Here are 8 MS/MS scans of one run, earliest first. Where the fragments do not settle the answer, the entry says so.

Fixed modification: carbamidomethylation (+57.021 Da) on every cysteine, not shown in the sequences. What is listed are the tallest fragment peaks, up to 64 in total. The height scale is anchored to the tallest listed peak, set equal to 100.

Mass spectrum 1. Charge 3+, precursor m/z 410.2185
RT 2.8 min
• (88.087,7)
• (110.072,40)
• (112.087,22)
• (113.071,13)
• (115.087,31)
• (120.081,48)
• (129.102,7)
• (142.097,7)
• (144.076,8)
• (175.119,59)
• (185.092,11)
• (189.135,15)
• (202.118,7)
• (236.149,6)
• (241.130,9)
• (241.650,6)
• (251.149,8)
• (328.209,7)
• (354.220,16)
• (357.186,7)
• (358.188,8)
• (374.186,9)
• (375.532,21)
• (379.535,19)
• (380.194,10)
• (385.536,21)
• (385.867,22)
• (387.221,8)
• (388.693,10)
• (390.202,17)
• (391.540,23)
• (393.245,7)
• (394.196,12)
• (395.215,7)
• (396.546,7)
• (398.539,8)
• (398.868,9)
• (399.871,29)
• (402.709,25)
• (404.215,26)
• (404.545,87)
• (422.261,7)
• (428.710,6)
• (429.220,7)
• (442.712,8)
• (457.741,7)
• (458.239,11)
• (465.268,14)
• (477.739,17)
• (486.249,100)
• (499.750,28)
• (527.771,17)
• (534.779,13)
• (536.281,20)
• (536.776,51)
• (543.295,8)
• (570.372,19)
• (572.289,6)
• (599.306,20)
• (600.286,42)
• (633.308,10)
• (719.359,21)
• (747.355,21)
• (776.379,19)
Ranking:
  SR[+14.0157]GGGGGGFHR[+14.0157]R, probability 0.85
  none of these, probability 0.15
Marked peaks:
y1: 175.119
y3²⁺: 241.650
y9²⁺: 457.741
b5: 429.220
b6: 486.249
b8: 600.286
b9: 747.355
b9²⁺: 374.186
b10²⁺: 442.712
b11²⁺: 527.771
y2-NH3: 328.209
y3-NH3: 465.268
y10-NH3²⁺: 477.739
b2-NH3: 241.130
a8: 572.289
a9: 719.359
parent-H2O³⁺: 404.215
parent-NH3³⁺: 404.545
H immonium: 110.072
R-NH3 immonium: 112.087
F immonium: 120.081

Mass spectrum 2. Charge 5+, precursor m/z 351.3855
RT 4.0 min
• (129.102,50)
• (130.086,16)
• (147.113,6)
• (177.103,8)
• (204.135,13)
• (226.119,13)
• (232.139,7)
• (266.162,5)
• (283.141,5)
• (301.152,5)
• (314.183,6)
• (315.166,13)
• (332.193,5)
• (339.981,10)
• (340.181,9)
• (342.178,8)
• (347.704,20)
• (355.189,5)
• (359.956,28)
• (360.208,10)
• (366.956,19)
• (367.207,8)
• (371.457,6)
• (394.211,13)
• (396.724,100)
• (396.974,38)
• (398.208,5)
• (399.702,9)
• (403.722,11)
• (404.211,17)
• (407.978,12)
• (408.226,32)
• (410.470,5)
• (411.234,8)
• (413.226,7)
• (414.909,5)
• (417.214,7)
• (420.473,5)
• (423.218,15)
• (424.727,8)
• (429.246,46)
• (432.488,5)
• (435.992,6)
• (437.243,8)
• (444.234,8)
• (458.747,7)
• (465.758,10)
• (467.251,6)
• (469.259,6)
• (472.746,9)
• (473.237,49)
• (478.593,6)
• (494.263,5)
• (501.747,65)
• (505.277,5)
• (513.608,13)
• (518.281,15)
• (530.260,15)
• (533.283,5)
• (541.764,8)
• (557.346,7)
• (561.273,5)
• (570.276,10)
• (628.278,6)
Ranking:
  GGFRGGR[+28.0313]GGGGDHKPQGK, probability 0.20
  GGFR[+28.0313]GGRGGGGDHKPQGK, probability 0.20
  none of these, probability 0.60
Same sequence; the site is what is uncertain.
Marked peaks (first sequence):
y1: 147.113
y2: 204.135
y3: 332.193
y4: 429.246
y5: 557.346
y6²⁺: 347.704
y6³⁺: 232.139
y17⁵⁺: 339.981
b10²⁺: 444.234
b11²⁺: 472.746
b12²⁺: 530.260
y1-H2O: 129.102
y1-NH3: 130.086
y3-H2O: 314.183
y3-NH3: 315.166
y4-H2O: 411.234
y8-H2O²⁺: 424.727
y17⁵⁺ iso1: 340.181

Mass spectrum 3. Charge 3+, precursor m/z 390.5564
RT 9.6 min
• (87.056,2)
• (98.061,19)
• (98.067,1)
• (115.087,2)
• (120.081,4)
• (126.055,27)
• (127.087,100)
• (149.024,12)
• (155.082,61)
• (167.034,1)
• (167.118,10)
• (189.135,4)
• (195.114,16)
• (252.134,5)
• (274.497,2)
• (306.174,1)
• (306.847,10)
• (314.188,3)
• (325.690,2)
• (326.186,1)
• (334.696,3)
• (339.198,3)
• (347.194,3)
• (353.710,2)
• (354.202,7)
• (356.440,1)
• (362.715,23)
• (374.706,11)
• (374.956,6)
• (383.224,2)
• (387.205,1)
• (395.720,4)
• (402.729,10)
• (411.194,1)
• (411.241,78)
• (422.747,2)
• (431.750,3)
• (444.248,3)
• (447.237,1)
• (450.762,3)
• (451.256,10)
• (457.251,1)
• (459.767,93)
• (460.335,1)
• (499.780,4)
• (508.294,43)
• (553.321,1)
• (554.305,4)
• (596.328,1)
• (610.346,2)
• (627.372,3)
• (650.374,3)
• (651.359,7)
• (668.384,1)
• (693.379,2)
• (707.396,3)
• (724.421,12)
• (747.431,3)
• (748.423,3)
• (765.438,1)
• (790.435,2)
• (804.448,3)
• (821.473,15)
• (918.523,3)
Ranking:
  GPPPPPPGR[+14.0157]GGR[+14.0157], probability 0.85
  none of these, probability 0.15
Marked peaks:
y1: 189.135
y6: 627.372
y6²⁺: 314.188
y7: 724.421
y7²⁺: 362.715
y8: 821.473
y8²⁺: 411.241
y9: 918.523
y9²⁺: 459.767
y9³⁺: 306.847
y10²⁺: 508.294
y10³⁺: 339.198
b2: 155.082
b3: 252.134
y6-NH3: 610.346
y7-NH3: 707.396
y7-NH3²⁺: 354.202
y8-NH3: 804.448
y8-NH3²⁺: 402.729
y9-NH3²⁺: 451.256
y10-NH3²⁺: 499.780
a2: 127.087
int(PP-CO): 167.118
int(PP): 195.114

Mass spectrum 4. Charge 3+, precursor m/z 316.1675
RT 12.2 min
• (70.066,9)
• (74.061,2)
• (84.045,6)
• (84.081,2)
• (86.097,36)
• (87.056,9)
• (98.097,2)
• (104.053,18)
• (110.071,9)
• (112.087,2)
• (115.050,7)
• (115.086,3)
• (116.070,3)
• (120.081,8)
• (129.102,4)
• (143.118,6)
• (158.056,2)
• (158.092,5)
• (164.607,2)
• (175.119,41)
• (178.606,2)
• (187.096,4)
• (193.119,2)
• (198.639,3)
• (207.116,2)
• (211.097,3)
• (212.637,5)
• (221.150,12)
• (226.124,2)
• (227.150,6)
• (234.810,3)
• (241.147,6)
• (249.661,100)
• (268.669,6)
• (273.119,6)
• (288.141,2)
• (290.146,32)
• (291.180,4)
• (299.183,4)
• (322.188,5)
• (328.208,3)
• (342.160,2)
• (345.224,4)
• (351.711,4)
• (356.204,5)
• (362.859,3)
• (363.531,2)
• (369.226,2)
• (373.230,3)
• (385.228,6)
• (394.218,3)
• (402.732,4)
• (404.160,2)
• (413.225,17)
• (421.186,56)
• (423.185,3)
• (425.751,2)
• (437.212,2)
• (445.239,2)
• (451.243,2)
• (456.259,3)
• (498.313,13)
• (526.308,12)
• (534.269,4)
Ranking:
  GGR[+28.0313]GGLMDR, probability 0.90
Marked peaks:
y1: 175.119
y2: 290.146
y3: 421.186
y3²⁺: 211.097
y4: 534.269
y8²⁺: 445.239
b2: 115.050
b3: 299.183
b4: 356.204
b4²⁺: 178.606
b5: 413.225
b5²⁺: 207.116
b6: 526.308
y1-NH3: 158.092
y2-NH3: 273.119
y3-NH3: 404.160
a2: 87.056
a4: 328.208
a5: 385.228
a6: 498.313
L/I immonium: 86.097
M immonium: 104.053
R-NH3 immonium: 112.087

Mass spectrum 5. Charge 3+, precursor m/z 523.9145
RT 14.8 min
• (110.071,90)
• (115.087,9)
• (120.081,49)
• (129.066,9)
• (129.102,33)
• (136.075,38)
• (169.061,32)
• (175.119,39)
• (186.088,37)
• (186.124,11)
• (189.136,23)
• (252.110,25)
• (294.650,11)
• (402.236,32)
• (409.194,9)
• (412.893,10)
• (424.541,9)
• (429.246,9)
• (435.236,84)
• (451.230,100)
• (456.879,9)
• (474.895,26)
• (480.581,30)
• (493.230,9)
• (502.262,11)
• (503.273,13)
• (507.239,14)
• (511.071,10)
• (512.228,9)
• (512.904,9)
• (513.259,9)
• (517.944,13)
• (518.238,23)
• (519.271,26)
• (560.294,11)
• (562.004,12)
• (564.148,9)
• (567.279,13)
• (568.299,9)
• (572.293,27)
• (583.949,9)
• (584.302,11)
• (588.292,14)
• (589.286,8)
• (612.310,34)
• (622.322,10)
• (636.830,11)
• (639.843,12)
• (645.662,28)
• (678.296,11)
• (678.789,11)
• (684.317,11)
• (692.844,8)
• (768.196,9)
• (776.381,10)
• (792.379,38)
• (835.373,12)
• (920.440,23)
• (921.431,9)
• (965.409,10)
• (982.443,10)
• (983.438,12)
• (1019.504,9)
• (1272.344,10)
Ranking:
  GQNHNVQGFH[+15.9949]PYR, probability 0.40
  GQNHNVQGFHP[+15.9949]YR, probability 0.35
  none of these, probability 0.25
Same sequence; the site is what is uncertain.
Marked peaks (first sequence):
y1: 175.119
y3: 435.236
y4: 588.292
y4²⁺: 294.650
y6: 792.379
y7: 920.440
y8: 1019.504
y9²⁺: 567.279
b2: 186.088
b8: 835.373
b9: 982.443
y11-NH3²⁺: 684.317
b2-NH3: 169.061
b8-H2O²⁺: 409.194
parent-NH3³⁺: 518.238
int(NH): 252.110
H immonium: 110.071
F immonium: 120.081
Y immonium: 136.075

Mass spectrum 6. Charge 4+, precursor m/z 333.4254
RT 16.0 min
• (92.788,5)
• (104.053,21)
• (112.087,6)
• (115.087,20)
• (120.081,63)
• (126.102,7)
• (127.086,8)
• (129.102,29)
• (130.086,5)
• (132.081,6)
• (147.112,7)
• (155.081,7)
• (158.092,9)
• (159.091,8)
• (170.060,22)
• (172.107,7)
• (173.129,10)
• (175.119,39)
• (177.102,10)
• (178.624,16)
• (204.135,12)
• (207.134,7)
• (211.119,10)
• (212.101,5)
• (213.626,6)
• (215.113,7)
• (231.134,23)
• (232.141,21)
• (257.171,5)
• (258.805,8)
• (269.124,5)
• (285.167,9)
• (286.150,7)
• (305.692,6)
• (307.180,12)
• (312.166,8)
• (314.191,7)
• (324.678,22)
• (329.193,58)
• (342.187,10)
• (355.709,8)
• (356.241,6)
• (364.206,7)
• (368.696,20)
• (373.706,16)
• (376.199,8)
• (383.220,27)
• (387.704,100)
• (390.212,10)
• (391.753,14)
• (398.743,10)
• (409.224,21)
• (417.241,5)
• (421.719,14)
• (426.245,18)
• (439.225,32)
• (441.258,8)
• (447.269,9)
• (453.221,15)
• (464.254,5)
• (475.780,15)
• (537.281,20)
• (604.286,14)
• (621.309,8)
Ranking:
  GR[+14.0157]GGFDR[+14.0157]MPPGR, probability 0.85
  none of these, probability 0.15
Marked peaks:
y1: 175.119
y2: 232.141
y3: 329.193
y4: 426.245
y4²⁺: 213.626
y6²⁺: 364.206
y7²⁺: 421.719
b3: 285.167
b4: 342.187
b6: 604.286
b7²⁺: 387.704
b7³⁺: 258.805
b8²⁺: 453.221
y1-NH3: 158.092
y2-NH3: 215.113
y3-NH3: 312.166
y4-NH3: 409.224
b2-NH3: 211.119
a3: 257.171
a4: 314.191
int(PG-CO): 127.086
int(PG): 155.081
int(DR[+14.0157]): 286.150
M immonium: 104.053
R-NH3 immonium: 112.087
F immonium: 120.081

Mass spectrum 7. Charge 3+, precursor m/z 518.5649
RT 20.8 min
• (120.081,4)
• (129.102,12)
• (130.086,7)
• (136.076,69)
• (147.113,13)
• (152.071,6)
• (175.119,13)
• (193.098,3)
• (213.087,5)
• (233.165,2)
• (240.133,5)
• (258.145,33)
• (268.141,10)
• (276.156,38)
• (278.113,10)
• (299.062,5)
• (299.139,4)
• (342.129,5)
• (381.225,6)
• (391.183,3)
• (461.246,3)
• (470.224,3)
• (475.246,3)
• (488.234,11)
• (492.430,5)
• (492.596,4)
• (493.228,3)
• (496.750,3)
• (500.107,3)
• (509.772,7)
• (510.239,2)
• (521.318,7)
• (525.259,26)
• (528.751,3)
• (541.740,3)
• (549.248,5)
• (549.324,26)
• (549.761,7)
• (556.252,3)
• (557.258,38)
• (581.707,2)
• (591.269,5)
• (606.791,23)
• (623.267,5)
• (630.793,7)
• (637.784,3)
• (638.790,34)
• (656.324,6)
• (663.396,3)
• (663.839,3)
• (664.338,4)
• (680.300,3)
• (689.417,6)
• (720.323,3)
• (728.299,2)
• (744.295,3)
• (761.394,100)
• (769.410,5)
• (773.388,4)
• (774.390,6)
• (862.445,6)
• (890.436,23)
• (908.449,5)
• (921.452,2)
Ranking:
  GGYYGAGR[+28.0313]GSM[+15.9949]YDR, probability 0.85
  none of these, probability 0.15
Marked peaks:
y1: 175.119
y6: 744.295
y8²⁺: 493.228
y9²⁺: 528.751
y10²⁺: 557.258
y11²⁺: 638.790
y12²⁺: 720.323
b3: 278.113
y6-CH4SO: 680.300
y8-CH4SO: 921.452
y9-CH4SO²⁺: 496.750
y10-CH4SO²⁺: 525.259
y11-CH4SO²⁺: 606.791
Y immonium: 136.076

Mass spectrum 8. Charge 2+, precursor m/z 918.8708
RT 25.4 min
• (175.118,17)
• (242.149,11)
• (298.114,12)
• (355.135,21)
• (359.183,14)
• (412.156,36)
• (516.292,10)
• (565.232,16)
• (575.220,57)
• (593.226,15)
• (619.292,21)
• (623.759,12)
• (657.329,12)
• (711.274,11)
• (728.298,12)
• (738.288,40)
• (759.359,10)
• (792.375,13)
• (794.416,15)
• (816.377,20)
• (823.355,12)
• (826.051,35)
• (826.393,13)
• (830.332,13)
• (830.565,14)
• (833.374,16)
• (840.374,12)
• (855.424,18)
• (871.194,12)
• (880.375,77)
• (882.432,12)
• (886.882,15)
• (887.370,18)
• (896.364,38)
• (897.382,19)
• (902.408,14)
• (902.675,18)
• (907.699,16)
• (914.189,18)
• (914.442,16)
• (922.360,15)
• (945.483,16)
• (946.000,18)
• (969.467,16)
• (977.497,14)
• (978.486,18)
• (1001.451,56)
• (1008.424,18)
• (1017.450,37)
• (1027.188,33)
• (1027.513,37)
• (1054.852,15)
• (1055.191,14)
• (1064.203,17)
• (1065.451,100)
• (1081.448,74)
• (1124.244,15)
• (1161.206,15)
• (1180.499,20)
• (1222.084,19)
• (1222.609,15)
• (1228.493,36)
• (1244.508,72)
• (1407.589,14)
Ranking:
  GGGGSGGYYGQGGM[+31.9898]SGGGWR, probability 0.40
  none of these, probability 0.60
Marked peaks:
y1: 175.118
y6: 619.292
y9: 896.364
y11: 1081.448
y12: 1244.508
b8: 593.226
b5-H2O: 298.114
b6-H2O: 355.135
b7-H2O: 412.156
b8-H2O: 575.220
b9-H2O: 738.288
a8: 565.232

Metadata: The specimen is from Homo sapiens. The proteins underwent trypsin digestion. Fragmentation method: HCD.